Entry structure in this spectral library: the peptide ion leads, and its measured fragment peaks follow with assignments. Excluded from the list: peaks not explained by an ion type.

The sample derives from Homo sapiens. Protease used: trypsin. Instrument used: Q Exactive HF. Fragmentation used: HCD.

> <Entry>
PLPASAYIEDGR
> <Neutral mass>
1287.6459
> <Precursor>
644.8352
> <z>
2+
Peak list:
102.056 : 0.233 (imm. E); 136.076 : 0.605 (imm. Y); 175.120 : 0.443 (y1); 183.150 : 0.782 (a2); 211.144 : 0.370 (b2); 232.141 : 0.501 (y2); 256.131 : 0.157 (int. PAS); 539.765 : 0.367 (y10²⁺); 589.296 : 0.173 (y5); 752.363 : 0.236 (y6);
823.394 : 0.159 (y7); 910.430 : 0.521 (y8); 981.465 : 0.311 (y9); 1078.522 : 1.000 (y10)
Probability correct: 99%